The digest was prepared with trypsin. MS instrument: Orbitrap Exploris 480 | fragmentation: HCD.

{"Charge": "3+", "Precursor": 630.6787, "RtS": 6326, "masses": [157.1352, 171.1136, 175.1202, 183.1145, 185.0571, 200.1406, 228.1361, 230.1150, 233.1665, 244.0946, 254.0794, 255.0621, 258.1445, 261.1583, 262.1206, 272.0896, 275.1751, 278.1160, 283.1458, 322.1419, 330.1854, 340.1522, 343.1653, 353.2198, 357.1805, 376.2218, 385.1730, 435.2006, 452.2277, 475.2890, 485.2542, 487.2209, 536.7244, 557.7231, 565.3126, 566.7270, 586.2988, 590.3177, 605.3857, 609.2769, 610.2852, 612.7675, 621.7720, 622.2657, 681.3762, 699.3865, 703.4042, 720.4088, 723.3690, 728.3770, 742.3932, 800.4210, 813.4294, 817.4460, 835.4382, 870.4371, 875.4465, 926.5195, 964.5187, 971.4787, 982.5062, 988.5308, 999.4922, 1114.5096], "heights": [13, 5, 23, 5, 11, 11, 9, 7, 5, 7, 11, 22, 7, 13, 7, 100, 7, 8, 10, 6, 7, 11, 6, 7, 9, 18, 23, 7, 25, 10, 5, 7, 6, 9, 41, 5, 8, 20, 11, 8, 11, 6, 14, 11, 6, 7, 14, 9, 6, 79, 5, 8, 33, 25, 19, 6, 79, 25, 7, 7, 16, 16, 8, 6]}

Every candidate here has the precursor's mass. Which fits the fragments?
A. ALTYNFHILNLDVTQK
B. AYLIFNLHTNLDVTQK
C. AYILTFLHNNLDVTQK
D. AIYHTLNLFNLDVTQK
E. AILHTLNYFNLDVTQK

It is D, AIYHTLNLFNLDVTQK.

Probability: 0.99
Fragment assignments:
157.1352: a2
258.1445: y2-NH3
275.1751: y2
330.1854: b3-H2O
343.1653: int NLD
376.2218: y3
475.2890: y4
485.2542: b4
586.2988: b5
590.3177: y5
681.3762: b6-H2O
699.3865: b6
703.4042: y6
800.4210: y7-NH3
813.4294: b7
817.4460: y7
926.5195: b8
964.5187: y8
Probably mixed in: GGYFDDFGIIR/2 at m/z 630.31, with y1 175.1202, b3 278.1160, y6 720.4088, y7 835.4382, y8 982.5062